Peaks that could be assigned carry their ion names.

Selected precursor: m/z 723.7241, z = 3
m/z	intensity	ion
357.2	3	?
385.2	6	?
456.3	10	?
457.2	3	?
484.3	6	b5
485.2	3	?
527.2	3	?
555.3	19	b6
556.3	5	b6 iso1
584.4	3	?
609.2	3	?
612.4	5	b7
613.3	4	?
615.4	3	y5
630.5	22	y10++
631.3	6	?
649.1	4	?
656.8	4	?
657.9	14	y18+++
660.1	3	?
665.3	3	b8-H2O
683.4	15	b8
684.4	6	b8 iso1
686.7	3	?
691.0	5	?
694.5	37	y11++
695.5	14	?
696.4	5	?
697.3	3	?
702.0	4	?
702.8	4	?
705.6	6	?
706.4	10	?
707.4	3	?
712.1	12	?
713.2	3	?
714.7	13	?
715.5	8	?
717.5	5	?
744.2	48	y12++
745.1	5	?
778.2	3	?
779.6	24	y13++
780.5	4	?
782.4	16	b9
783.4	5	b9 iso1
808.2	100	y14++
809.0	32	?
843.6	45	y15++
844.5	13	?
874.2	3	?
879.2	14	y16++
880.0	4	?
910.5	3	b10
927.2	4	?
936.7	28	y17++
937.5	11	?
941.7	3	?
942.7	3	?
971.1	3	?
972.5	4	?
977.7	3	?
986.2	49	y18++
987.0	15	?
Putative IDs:
1. VVVDAAGAVKPQC(cam)C(cam)VDIVIR 0.99
Chemical formula: C93H161N27O28S2 | Theoretical neutral mass: 2168.1446 Da | Precursor mass error: +2.7 ppm | Bond coverage: 10 of 19 | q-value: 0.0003 | Neutral mass: 2168.150 Da | Specificity: one end was not made by the enzyme

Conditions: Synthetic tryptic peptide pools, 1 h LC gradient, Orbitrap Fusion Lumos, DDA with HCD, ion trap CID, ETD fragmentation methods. Fragmentation type: CID. Low-resolution MS/MS; allow 0.5 m/z on fragment masses. Material: synthetic peptides.